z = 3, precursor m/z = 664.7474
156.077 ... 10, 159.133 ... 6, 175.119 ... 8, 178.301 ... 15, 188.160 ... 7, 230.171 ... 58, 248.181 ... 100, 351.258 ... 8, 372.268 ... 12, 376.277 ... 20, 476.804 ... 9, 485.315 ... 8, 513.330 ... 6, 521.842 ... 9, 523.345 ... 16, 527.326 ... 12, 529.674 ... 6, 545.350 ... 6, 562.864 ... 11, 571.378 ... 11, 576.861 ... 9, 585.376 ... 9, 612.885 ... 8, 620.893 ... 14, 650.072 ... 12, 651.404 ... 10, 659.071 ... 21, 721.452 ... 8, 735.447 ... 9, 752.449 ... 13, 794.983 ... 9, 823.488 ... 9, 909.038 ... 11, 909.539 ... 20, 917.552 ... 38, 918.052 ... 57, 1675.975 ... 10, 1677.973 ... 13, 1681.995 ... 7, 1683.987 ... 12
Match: [TMT6plex]-K[TMT6plex]RPETVATQFK[TMT6plex]
ID confidence: confident, 99%
Chemical formula: C82[13C]12H157N20[15N]3O23
Calculated monoisotopic mass: 1991.2136 Da
Precursor mass error: +3.4 ppm
Intensity explained: 36%
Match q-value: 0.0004
Stretches of unproven order: K1-R2, P3-E4, T5-V6
Peak labels: 230.171 is tag ion; 372.268 is b2^2; 376.277 is y1; 476.804 is b4-NH3^2; 485.315 is b4^2; 523.345 is y2; 527.326 is b5-NH3^2; 576.861 is b6-NH3^2; 585.376 is b6^2; 620.893 is b7^2; 651.404 is y3; 659.071 is prec-NH3^3; 735.447 is b9^2; 752.449 is y4; 823.488 is y5

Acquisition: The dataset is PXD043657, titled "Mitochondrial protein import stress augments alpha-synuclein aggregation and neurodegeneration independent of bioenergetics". Sample organism: Mus musculus. Triton X-100 insoluble spinal cord fraction, EasyPep trypsin/Lys-C digestion, TMT labelling, pooled, high-pH reversed-phase fractionation into 8 fractions, 135 min nanoLC gradient, Orbitrap Fusion Lumos, MS2 at 50k resolution. Sample details: material: spinal cord, Triton X-100 insoluble fraction; extract: 0.5% Triton X-100 insoluble fraction. Protein digestion was performed with trypsin. What were the spectra measured on? Orbitrap Fusion Lumos.